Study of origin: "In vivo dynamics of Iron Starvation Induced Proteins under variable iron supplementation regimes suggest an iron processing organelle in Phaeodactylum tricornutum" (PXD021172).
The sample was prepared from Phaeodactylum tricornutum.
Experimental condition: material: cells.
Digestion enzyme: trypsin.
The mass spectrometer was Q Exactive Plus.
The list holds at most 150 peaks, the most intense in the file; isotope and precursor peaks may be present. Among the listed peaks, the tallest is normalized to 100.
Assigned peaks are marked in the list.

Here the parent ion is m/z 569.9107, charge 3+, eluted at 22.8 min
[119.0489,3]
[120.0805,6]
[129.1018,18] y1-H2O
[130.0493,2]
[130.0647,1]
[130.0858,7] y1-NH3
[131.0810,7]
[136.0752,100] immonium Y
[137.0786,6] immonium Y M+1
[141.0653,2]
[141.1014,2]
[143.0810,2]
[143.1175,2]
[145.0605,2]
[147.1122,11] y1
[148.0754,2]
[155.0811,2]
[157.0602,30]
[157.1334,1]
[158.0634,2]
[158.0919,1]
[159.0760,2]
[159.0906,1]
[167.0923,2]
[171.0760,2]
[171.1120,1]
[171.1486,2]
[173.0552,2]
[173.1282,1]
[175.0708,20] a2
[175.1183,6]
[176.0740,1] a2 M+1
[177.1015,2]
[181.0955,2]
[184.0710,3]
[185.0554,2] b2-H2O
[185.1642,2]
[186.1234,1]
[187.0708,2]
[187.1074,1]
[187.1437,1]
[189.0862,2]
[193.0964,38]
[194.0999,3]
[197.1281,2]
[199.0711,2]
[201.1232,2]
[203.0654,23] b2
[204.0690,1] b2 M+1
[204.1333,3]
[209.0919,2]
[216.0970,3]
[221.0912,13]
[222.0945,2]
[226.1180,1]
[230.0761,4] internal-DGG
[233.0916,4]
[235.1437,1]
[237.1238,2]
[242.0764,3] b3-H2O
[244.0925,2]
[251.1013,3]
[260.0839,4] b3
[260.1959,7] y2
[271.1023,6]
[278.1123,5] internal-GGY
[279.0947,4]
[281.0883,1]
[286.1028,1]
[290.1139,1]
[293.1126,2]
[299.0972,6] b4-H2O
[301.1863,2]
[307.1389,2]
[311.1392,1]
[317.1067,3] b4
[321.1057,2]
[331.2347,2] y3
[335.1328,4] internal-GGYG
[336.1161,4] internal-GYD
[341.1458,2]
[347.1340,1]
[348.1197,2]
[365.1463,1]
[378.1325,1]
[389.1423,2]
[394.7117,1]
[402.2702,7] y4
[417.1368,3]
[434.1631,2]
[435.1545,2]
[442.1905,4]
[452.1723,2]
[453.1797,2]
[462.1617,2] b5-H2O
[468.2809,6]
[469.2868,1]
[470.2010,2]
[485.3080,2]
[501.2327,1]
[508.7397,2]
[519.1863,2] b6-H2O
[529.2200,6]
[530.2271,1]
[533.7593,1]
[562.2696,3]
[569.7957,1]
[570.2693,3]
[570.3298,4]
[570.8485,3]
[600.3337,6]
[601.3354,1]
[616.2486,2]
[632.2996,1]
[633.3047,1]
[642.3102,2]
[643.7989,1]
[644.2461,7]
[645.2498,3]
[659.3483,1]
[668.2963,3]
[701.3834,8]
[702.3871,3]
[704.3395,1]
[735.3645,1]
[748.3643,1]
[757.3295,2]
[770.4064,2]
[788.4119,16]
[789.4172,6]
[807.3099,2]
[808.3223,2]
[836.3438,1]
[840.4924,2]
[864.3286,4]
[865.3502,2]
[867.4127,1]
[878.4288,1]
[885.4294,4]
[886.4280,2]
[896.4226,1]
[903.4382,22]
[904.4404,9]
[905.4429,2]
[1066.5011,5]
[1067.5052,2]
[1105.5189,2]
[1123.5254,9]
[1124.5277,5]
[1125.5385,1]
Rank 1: SDGGYGYDSTD(cam)MAALK
Estimated confidence: unlikely, 15%
Close rivals: SDGGYGYD(cam)STDMAALK [unlikely, 10%]; SDGGYGYDSTDM(cam)AALK [unlikely, 10%]
Observed mass: 1706.710 Da